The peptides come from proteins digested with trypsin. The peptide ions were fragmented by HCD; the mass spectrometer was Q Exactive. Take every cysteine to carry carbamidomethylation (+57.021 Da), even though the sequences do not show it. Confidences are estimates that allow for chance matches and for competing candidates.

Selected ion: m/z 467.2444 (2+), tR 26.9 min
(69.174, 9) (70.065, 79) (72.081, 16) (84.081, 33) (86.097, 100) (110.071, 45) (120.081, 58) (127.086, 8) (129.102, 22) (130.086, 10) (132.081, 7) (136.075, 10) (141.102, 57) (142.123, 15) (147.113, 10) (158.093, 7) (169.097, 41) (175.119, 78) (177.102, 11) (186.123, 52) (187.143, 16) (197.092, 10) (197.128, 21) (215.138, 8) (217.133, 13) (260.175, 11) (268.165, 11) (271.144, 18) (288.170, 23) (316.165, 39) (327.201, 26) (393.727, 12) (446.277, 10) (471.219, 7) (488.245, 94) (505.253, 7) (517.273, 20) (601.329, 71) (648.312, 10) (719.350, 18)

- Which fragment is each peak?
  y1 +R = 175.119, y5 = 517.273, y6 +M = 648.312, y7 +A = 719.350, b2 +LT = 215.138, y1-NH3 = 158.093, b2-H2O = 197.128, b3-H2O = 268.165, a2 = 187.143, imm V = 72.081, imm L/I = 86.097

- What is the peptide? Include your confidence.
    LTAMGVGER	0.99

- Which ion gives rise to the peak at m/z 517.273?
  The m/z 517.273 peak is y5, meaning the last 5 residues (GVGER), charge 1+.